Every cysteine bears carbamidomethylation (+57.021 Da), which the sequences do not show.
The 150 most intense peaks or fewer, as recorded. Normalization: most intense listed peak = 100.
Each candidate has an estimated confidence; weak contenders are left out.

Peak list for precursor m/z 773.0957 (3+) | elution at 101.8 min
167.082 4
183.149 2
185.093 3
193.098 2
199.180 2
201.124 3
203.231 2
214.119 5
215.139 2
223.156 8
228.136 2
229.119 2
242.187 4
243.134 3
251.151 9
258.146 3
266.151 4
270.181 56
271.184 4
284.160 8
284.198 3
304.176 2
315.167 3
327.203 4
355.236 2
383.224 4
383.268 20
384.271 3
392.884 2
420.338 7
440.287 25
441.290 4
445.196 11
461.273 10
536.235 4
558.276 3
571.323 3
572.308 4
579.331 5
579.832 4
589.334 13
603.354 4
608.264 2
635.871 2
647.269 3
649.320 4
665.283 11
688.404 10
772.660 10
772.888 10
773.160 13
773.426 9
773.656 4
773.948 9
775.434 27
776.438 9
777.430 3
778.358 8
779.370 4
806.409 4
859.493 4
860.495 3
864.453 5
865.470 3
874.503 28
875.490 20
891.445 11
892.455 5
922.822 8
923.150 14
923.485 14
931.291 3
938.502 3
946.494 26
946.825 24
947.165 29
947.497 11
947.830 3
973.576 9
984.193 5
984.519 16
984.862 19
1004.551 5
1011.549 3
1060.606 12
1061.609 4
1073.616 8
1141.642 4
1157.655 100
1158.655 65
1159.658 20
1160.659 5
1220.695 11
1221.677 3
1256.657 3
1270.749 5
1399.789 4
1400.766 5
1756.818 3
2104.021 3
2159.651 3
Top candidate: [+43.0058]-LLLGYSDIEIPSVVSVQSVQK 99%
Modifications: carbamylation on the N-terminus; Mass error: +3.3 ppm; Explained intensity: 54%; Source protein: Zinc finger and BTB domain-containing protein 20 (ZBTB20, Q9HC78); Residues: 133-153; Taxon: Homo sapiens; Measured neutral mass: 2316.265 Da; Order not shown by the fragments: L1-L2, S6-I8, S18-K21
Peaks accounted for: 461.273 -> y4, 589.334 -> y5 +Q, 688.404 -> y6 +V, 775.434 -> y7 +S, 874.503 -> y8 +V, 973.576 -> y9 +V, 1060.606 -> y10 +S, 1157.655 -> y11 +P, 579.331 -> y11++, 1270.749 -> y12 +I, 635.871 -> y12++, 1399.789 -> y13 +E, 270.181 -> b2 +[+43.0058]-LL, 383.268 -> b3 +L, 440.287 -> b4 +G, 603.354 -> b5 +Y, 258.146 -> y2-NH3, 571.323 -> y5-H2O, 572.308 -> y5-NH3, 242.187 -> a2, 167.082 -> int PS-H2O, 185.093 -> int PS, 201.124 -> int DI-CO, 215.139 -> int IE-CO, 228.136 -> int VQ, 229.119 -> int DI, 243.134 -> int IE, 266.151 -> int PSV-H2O, 284.160 -> int PSV, 284.198 -> int LLG, 315.167 -> int SVQ, 445.196 -> int SDIE, 271.184 -> b2 isotope, 384.271 -> b3 isotope, 441.290 -> b4 isotope, 579.832 -> y11++ isotope, 776.438 -> y7 isotope, 1061.609 -> y10 isotope, 1158.655 -> y11 isotope, 1159.658 -> y11 2nd isotope, 1160.659 -> y11 3rd isotope

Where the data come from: Source organism: Homo sapiens. The sample: strain: U2OS; treatment: untreated; time: 0 h; extract: His10-SUMO-2 conjugate purification (denaturing). Digestion of the proteins employed trypsin. The method of fragmentation was HCD.